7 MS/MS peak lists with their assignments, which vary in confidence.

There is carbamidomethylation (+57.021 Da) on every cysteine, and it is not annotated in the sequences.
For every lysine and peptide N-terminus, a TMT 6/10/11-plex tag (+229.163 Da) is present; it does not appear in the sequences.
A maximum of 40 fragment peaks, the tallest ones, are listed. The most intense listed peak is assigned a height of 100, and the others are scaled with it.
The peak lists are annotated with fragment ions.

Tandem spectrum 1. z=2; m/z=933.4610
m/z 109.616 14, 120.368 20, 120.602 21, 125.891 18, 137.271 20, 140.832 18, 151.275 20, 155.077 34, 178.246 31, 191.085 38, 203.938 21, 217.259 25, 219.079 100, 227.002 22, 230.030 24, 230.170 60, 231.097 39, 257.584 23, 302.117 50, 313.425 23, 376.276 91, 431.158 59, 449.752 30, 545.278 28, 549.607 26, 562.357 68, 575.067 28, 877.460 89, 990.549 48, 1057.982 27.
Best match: unidentified

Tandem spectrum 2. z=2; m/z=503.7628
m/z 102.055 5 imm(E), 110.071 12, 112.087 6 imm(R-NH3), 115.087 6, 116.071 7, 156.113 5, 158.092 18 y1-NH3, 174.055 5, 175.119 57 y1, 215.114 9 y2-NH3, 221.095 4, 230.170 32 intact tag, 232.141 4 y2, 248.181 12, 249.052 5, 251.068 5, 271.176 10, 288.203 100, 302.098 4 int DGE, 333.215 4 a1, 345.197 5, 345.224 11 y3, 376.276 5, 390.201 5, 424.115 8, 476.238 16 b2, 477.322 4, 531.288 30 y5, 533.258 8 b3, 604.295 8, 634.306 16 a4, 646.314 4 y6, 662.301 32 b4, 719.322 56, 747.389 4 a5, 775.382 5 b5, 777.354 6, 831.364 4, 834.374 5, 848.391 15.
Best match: MDGELGR
Est. probability: 90%
Molecular formula: C38[13C]4H72N11[15N]O14S
Theoretical neutral mass: 1005.5116 Da
Protein's organism: Homo sapiens
Order taken from the database: none

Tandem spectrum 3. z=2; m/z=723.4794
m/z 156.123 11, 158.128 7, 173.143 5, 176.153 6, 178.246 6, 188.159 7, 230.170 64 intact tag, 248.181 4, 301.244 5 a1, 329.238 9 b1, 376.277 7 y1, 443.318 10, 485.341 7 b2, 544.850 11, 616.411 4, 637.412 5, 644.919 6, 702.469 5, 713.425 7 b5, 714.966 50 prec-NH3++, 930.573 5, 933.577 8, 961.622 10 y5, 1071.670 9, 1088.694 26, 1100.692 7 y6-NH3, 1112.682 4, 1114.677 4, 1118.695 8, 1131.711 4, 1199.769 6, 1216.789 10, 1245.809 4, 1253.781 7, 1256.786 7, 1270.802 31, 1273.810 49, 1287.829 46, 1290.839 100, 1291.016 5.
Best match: VRGGNKK
Est. probability: 35%

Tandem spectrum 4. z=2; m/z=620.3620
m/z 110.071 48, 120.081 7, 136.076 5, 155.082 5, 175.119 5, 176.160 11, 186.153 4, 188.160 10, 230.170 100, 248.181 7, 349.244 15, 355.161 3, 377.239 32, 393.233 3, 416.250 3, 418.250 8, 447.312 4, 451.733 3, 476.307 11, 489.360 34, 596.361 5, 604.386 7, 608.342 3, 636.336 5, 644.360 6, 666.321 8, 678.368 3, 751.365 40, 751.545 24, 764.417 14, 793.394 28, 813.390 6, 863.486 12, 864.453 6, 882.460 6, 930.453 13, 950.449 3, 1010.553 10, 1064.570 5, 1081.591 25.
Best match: not identified

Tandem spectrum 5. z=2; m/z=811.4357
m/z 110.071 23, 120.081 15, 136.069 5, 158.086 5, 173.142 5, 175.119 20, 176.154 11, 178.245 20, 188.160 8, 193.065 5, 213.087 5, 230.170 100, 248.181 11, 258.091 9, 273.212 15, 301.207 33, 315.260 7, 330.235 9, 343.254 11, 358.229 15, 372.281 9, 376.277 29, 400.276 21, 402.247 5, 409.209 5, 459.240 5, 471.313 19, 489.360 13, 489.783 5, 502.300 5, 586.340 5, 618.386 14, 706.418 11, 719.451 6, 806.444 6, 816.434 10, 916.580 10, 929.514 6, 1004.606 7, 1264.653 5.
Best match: not identified

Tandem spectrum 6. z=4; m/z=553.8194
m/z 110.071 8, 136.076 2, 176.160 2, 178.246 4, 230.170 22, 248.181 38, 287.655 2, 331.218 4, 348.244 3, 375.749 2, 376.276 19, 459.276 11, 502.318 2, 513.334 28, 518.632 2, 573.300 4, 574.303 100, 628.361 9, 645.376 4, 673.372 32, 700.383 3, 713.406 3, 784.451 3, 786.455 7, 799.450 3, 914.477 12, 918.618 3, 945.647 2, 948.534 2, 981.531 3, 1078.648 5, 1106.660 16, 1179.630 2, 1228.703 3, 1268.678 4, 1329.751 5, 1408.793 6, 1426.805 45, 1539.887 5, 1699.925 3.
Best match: no reliable match

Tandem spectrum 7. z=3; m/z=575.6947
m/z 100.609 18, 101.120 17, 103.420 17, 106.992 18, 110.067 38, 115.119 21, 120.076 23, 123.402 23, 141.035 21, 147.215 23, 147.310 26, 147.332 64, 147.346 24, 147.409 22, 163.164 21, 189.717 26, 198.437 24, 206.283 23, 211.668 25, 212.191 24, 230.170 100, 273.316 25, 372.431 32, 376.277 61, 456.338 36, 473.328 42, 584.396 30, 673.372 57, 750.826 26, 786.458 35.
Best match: no peptide assigned

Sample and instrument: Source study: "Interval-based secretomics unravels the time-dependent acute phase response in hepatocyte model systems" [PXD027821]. Organism of origin: Homo sapiens. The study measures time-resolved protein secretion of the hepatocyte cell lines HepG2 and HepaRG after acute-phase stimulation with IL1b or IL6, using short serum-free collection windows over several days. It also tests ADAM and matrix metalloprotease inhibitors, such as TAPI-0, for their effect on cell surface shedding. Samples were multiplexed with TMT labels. The enzyme used for digestion was trypsin. The peptides were measured on Q Exactive.